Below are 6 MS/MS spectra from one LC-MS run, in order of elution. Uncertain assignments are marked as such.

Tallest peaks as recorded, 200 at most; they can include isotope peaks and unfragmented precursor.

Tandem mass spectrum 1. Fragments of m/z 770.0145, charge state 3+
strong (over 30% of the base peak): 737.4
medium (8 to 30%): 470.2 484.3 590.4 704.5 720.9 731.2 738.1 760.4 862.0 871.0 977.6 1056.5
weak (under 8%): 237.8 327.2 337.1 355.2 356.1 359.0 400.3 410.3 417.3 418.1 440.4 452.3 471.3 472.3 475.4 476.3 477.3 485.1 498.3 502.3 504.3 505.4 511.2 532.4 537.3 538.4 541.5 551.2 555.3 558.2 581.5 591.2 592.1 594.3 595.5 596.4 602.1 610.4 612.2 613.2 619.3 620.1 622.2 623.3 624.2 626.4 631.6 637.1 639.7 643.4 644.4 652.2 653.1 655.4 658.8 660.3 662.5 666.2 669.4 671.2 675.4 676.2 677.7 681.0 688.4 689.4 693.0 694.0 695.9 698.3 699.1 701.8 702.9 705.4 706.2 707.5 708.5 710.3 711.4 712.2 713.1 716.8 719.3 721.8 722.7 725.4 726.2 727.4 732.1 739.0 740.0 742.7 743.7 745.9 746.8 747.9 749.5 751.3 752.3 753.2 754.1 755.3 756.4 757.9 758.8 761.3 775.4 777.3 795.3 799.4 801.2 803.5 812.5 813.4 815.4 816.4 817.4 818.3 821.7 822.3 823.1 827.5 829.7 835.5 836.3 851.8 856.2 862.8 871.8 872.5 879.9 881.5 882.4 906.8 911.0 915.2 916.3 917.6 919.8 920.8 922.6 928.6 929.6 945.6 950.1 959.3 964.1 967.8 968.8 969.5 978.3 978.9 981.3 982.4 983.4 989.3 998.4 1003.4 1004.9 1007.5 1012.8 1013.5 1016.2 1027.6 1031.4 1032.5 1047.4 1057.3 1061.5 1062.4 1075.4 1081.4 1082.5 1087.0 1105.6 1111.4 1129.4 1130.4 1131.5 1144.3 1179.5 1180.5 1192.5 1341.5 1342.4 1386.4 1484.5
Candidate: VPSAPGQES(ph)PVPDTKST(ph)PPTR
Assignment confidence: about even
Close rivals: VPSAPGQES(ph)PVPDTKS(ph)TPPTR - about even; VPSAPGQES(ph)PVPDT(ph)KSTPPTR - less likely
Localization is not certain.
Observed mass: 2307.022 Da
Peak annotations for the leading candidate: 470.2 y4; 471.3 y4 M+1; 484.3 y8(2+); 590.4 y10(2+); 688.4 y12(2+); 704.5 y20-H3PO4(3+) or y19(3+); 731.2 y20-H2O(3+) or y20-NH3(3+); 737.4 parent-H3PO4(3+); 738.1 y6; 739.0 y6 M+1; 871.0 b17-H3PO4(2+); 879.9 y16-H3PO4(2+); 977.6 y17(2+); 1031.4 b11-H3PO4; 1032.5 b11-H3PO4 M+1; 1056.5 y19(2+); 1082.5 y9; 1129.4 b11; 1130.4 b11 M+1; 1341.5 b13; 1342.4 b13 M+1

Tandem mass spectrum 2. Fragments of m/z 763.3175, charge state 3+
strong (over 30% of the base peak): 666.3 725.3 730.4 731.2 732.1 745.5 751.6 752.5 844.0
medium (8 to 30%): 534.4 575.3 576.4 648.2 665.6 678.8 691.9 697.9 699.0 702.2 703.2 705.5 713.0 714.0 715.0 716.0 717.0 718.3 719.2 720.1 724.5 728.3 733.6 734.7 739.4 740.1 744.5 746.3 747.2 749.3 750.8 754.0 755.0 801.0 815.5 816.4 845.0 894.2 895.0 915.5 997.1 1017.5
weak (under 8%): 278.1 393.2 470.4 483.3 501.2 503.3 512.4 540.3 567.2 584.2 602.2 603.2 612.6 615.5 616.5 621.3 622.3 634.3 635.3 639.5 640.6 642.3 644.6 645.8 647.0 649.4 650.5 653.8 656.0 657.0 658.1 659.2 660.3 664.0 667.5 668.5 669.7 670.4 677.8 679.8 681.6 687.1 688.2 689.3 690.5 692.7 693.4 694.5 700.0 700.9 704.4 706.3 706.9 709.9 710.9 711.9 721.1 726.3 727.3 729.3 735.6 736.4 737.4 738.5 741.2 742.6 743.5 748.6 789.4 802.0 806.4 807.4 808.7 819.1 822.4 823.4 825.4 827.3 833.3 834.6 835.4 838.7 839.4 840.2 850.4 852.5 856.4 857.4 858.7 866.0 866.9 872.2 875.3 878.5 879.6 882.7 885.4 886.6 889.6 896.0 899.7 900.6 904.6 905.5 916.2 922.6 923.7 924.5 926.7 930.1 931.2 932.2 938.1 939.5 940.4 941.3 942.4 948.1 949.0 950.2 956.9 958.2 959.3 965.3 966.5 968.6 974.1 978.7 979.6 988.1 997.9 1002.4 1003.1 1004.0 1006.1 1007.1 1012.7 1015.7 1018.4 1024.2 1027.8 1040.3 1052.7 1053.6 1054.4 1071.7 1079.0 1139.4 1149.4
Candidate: EENQTGPTTT(ph)PSDTQDLDMK
Assignment confidence: highly likely
Close rivals: EENQTGPTT(ph)TPSDTQDLDMK - less likely
Localization is not certain.
Bonds covered: 10 of 19
Observed mass: 2286.931 Da
Order not fixed by the main ion series: E1-Q4, P7-T9, P11-D13, D16-L17, M19-K20
Peak annotations for the leading candidate: 278.1 y2; 393.2 y3; 501.2 b4; 575.3 y10(2+); 621.3 y5; 666.3 y11(2+); 730.4 parent-H3PO4(3+); 739.4 b7-NH3; 749.3 y6; 815.5 y14(2+); 844.0 y15(2+); 850.4 y7; 997.1 b18-H2O(2+)

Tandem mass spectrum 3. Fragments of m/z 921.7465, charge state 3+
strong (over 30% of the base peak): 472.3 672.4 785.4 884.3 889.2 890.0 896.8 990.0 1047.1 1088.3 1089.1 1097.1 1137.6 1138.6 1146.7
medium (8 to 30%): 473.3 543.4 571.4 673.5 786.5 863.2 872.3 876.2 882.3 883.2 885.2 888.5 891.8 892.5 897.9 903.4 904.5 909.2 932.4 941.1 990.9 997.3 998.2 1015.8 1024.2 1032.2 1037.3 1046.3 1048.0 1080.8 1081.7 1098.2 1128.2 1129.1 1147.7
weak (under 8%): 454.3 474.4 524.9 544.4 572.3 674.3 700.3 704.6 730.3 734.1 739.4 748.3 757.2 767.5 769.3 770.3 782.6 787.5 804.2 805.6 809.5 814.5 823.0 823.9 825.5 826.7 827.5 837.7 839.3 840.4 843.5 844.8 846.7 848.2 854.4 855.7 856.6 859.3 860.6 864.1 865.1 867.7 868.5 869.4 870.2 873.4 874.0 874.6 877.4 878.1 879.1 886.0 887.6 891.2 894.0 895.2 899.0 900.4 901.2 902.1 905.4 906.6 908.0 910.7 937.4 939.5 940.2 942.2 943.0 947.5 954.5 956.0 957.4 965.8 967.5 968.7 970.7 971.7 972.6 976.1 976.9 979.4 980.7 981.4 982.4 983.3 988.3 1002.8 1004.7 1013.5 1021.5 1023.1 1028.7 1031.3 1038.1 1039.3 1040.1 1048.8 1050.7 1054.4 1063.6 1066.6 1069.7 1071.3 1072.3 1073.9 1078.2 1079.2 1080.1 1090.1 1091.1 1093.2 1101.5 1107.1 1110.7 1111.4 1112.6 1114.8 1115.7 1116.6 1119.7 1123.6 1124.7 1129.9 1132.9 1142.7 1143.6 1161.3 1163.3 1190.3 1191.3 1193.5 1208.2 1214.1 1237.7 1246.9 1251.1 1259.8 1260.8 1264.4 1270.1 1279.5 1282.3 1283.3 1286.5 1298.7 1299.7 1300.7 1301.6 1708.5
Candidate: AEALSSLHGDDQDS(ph)EDEVLTVPEVK
Assignment confidence: about even
Close rivals: AEALS(ph)SLHGDDQDSEDEVLTVPEVK - less likely; AEALSS(ph)LHGDDQDSEDEVLTVPEVK - less likely
Localization is not certain.
Observed mass: 2762.218 Da
Peak annotations for the leading candidate: 472.3 y4 or b5; 571.4 y5; 572.3 y5 M+1; 672.4 y6 or b7; 769.3 b15-H3PO4(2+); 785.4 y7; 786.5 y7 M+1; 876.2 b16(2+); 889.2 parent-H3PO4(3+); 891.8 y15(2+) or b17-H3PO4(2+); 941.1 b18-H3PO4(2+) or y16-NH3(2+); 981.4 b10; 990.0 b18(2+); 997.3 b19-H3PO4(2+) or y18-H3PO4(2+); 1013.5 y9; 1037.3 b19-H2O(2+) or y18-H2O(2+); 1046.3 b19(2+) or y18(2+); 1097.1 b20(2+); 1137.6 b21-H2O(2+) or y20-H2O(2+); 1146.7 y20(2+) or b21(2+)

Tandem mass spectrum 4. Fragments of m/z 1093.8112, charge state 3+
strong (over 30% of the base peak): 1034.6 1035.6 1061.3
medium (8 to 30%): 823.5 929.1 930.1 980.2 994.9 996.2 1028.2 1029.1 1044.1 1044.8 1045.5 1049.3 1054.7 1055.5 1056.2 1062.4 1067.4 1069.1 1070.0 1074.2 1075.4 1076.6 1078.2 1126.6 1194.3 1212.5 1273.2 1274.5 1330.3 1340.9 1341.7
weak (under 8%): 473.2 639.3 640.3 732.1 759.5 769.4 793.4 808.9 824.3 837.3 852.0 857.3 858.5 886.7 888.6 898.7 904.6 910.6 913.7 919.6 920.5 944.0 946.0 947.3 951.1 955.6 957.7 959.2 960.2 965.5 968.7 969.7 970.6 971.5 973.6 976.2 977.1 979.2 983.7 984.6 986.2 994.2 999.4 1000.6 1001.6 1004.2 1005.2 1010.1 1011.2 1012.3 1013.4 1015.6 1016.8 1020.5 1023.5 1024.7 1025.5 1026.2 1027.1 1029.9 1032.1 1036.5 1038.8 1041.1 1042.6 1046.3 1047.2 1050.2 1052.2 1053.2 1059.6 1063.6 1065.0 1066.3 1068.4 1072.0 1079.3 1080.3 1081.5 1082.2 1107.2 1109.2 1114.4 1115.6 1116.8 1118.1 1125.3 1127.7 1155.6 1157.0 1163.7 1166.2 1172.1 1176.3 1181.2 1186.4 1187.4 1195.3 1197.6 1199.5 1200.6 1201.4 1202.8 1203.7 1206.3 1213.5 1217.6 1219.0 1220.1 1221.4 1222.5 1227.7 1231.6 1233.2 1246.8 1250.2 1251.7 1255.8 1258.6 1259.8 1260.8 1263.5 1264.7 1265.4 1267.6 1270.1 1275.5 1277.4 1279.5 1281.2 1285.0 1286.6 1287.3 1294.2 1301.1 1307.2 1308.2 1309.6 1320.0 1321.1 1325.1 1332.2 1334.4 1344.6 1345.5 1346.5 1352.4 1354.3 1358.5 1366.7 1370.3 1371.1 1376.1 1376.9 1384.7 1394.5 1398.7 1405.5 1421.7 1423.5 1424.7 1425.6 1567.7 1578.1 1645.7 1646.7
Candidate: GSSEAS(ph)PSRDASPGGPGGPGFASTDISMYTLSR
Assignment confidence: about even
Close rivals: GSS(ph)EASPSRDASPGGPGGPGFASTDISMYTLSR - less likely; GS(ph)SEASPSRDASPGGPGGPGFASTDISMYTLSR - less likely
Localization is not certain.
Observed mass: 3278.412 Da
Peak annotations for the leading candidate: 639.3 y5; 823.5 y15(2+); 929.1 y18(2+); 970.6 y8; 994.9 b22-H2O(2+); 1034.6 y21(2+); 1049.3 b24-H3PO4(2+); 1061.3 parent-H3PO4(3+); 1067.4 y9-H2O; 1068.4 y9-H2O M+1; 1069.1 y22-H2O(2+) or y32-H2O(3+); 1078.2 y22(2+); 1212.5 b12; 1213.5 b12 M+1; 1340.9 y27(2+); 1344.6 y12; 1345.5 y12 M+1; 1423.5 b15

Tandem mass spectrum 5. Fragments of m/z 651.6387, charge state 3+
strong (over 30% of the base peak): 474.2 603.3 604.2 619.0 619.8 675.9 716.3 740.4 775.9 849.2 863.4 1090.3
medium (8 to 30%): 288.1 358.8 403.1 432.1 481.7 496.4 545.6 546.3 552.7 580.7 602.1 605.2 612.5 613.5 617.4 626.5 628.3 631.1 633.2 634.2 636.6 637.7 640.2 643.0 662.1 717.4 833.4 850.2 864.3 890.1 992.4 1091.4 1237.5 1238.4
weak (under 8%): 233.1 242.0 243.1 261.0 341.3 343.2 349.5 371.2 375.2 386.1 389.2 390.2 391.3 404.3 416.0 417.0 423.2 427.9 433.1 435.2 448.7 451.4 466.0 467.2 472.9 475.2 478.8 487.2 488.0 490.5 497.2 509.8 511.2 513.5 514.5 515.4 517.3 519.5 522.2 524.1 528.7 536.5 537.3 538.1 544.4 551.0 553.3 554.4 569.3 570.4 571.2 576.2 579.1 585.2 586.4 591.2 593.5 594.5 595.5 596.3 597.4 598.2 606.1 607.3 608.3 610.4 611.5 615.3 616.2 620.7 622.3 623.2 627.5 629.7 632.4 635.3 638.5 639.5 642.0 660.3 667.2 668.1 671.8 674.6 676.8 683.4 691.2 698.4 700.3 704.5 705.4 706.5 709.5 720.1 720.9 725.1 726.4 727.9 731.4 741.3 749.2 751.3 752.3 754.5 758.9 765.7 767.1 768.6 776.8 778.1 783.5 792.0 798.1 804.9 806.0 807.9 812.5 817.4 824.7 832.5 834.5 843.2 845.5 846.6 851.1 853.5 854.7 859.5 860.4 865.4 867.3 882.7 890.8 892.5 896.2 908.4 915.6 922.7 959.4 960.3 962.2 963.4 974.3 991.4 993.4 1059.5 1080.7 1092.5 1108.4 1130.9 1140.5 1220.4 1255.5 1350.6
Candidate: NPET(ph)PTELQFIEADLR
Assignment confidence: more likely than not
Close rivals: NPETPT(ph)ELQFIEADLR - less likely
Localization is not certain.
Observed mass: 1951.894 Da
Peak annotations for the leading candidate: 288.1 y2; 358.8 y6(2+); 403.1 y3; 404.3 y3 M+1; 432.1 y7(2+); 474.2 y4; 475.2 y4 M+1; 481.7 b8(2+); 496.4 y8(2+); 545.6 b9(2+); 552.7 y9(2+); 602.1 b5-NH3; 603.3 y5; 604.2 y5 M+1; 617.4 y10(2+); 675.9 b11(2+); 716.3 y6; 717.4 y6 M+1; 720.1 b6; 740.4 b12(2+); 751.3 b7-H3PO4; 752.3 b7-H3PO4 M+1; 775.9 b13(2+); 833.4 b14(2+); 849.2 b7; 850.2 b7 M+1; 863.4 y7; 890.1 b15(2+); 962.2 b8; 963.4 b8 M+1; 991.4 y8; 992.4 b9-H3PO4; 993.4 b9-H3PO4 M+1; 1090.3 b9; 1091.4 b9 M+1; 1237.5 b10; 1238.4 b10 M+1; 1350.6 b11

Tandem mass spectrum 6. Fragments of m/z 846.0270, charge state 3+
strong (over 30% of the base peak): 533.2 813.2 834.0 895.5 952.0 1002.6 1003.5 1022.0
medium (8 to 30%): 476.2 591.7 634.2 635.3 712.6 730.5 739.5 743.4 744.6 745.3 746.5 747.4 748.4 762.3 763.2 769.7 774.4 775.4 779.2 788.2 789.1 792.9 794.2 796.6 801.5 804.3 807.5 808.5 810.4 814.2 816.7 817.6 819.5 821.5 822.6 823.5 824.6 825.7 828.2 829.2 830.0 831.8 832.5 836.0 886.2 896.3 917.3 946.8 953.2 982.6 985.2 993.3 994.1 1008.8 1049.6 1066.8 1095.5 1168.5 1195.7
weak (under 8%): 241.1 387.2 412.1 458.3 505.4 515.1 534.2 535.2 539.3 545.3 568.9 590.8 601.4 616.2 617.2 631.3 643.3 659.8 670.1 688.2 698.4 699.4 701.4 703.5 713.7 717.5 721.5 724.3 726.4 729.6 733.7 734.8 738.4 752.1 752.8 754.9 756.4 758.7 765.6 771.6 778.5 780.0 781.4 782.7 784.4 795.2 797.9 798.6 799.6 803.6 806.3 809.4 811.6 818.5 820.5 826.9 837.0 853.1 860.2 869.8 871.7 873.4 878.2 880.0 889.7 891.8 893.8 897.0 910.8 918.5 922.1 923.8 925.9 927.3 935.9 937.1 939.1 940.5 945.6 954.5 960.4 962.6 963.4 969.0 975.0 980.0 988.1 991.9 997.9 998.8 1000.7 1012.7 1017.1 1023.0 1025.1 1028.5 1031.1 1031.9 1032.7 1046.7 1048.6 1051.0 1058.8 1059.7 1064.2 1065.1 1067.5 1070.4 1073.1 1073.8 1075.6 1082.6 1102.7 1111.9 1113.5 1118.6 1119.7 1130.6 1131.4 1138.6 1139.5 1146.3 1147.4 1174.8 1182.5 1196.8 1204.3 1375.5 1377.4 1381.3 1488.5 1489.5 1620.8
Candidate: YVEDTDGSS(ph)PEDLMAVLTGAEEK
Assignment confidence: about even
Close rivals: YVEDTDGS(ph)SPEDLMAVLTGAEEK - less likely
Localization is not certain.
Observed mass: 2535.059 Da
Peak annotations for the leading candidate: 476.2 y4; 533.2 y5; 534.2 y5 M+1; 634.2 y6; 635.3 y6 M+1; 730.5 y7-NH3; 747.4 y7; 762.3 b7-H2O; 801.5 b14-H2O(2+); 810.4 b14(2+); 813.2 parent-H3PO4(3+); 895.5 b16(2+); 917.3 y9; 952.0 b17(2+); 1002.6 b18(2+); 1022.0 b19-H2O(2+); 1048.6 y10; 1066.8 b20(2+); 1195.7 b22(2+); 1375.5 b12; 1488.5 b13; 1489.5 b13 M+1

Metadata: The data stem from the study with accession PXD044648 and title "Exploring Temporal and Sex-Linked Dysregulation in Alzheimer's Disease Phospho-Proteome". The sample was taken from Mus musculus. Conditions of this sample: material: hippocampus; time: 9 months of age; extract: TiO2-enriched phosphopeptides. Digestion: trypsin. These are CID spectra acquired on LTQ Orbitrap Elite. Fragments were measured at unit resolution, so match them within 0.5 m/z.